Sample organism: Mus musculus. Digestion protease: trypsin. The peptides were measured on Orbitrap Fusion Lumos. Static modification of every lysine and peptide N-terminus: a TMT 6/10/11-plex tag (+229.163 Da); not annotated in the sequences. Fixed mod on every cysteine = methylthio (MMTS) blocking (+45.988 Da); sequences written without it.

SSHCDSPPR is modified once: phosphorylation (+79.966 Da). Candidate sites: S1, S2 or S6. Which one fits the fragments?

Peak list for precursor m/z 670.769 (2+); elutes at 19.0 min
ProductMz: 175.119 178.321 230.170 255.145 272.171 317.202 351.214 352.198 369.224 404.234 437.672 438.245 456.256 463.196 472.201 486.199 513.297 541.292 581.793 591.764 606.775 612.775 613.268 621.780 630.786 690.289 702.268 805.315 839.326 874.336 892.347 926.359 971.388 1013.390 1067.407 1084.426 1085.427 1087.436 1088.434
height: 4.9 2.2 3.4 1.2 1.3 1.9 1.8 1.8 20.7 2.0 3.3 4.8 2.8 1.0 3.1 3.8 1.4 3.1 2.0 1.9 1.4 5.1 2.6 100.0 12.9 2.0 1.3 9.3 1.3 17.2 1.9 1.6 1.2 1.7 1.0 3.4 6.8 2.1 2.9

Position of the modification: S6. Written out: SSHCDS(ph)PPR. Judged by b3+ at 541.292, b4+ at 690.289 and b5+ at 805.315, the fit is to S6 and not to S2. The ions b3+ at 541.292, b4+ at 690.289 and b5+ at 805.315 fit S6 and not S1.

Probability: 0.99
Assigned peaks:
175.119: y1+
272.171: y2+
369.224: y3+
317.202: b1+
404.234: b2+
541.292: b3+
690.289: b4+
805.315: b5+
255.145: y2-NH3+
351.214: y3-H2O+
352.198: y3-NH3+
438.245: y4-H3PO4+
702.268: y6-H3PO4+
839.326: y7-H3PO4+
926.359: y8-H3PO4+
874.336: b6-H3PO4+
437.672: b6-H3PO4++
971.388: b7-H3PO4+
486.199: b7-H3PO4++
513.297: a3+
621.780: precursor-H3PO4++
230.170: cleaved tag